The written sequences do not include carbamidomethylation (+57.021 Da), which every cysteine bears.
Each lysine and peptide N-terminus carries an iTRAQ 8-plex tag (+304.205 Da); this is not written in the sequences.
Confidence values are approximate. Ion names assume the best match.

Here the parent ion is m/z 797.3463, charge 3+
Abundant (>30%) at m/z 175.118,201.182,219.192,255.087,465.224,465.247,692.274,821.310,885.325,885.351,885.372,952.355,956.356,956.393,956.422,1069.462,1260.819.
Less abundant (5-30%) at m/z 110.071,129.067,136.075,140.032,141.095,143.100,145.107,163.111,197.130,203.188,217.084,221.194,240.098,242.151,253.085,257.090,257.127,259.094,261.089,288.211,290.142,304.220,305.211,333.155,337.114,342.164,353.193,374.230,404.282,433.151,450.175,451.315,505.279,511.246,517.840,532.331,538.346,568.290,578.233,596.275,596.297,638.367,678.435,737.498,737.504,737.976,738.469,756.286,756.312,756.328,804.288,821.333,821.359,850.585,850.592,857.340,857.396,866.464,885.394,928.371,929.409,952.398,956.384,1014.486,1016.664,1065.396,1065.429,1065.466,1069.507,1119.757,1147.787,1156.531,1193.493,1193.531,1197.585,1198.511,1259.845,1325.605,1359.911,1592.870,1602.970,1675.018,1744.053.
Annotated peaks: 175.118 y1 +R, 290.142 y2 +D, 450.175 y3 +C, 578.233 y4 +Q, 692.274 y5 +N, 821.310 y6 +E, 952.355 y7 +M, 1065.429 y8 +I, 1193.493 y9 +Q, 465.247 b1 +C, 596.275 b2 +M, 756.312 b3 +C, 885.351 b4 +E, 956.393 b5 +A, 1069.462 b6 +L, 1325.605 b8 +QQ, 433.151 y3-NH3, 804.288 y6-NH3, 568.290 a2, 305.211 tag ion
Rank 1: CMCEALQQIMENQCDR
ID confidence: confident
Chemical formula: C86[13C]7H156N29[15N]O33S5 | Monoisotopic mass: 2389.0260 Da | Bonds covered: 15 of 15 | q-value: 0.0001 | Residues whose order the peaks leave open: none

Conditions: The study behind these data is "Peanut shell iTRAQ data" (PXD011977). The sample was obtained from Arachis hypogaea. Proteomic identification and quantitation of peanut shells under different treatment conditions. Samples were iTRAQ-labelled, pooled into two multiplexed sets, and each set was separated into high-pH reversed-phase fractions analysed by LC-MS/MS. Sample details: run type: fraction series; material: shell; extract: high-pH reversed-phase peptide fraction; itraq channels: mixed treatment conditions. Peptides were produced with trypsin as the protease. The spectra were recorded on TripleTOF 5600.